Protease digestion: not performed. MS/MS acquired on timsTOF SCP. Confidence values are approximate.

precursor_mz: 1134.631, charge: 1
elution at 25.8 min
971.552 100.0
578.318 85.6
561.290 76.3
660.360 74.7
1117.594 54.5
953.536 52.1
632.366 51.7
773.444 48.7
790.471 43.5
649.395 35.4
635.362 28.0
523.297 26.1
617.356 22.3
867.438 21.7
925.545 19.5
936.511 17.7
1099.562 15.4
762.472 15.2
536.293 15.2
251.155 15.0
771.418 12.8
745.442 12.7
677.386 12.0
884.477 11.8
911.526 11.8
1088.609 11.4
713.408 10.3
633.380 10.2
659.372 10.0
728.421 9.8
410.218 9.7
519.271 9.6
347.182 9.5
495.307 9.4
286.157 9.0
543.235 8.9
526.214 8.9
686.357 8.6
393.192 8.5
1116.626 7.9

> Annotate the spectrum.
y5 = 713.41 | y7 +NG = 884.48 | b2 +HI = 251.16 | b5 +NGR = 578.32 | b6 +V = 677.39 | b7 +L = 790.47 | b8 +Y = 953.54 | y7-NH3 = 867.44 | b5-NH3 = 561.29 | b6-H2O = 659.37 | b6-NH3 = 660.36 | b7-NH3 = 773.44 | b8-NH3 = 936.51 | a6 = 649.40 | a7 = 762.47 | a8 = 925.55 | p-NH3 = 1117.59

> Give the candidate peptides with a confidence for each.
1) HINGRVLYY, 0.99

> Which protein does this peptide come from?
Laminin subunit beta-3 (LAMB3, Q13751), residues 1160 to 1168.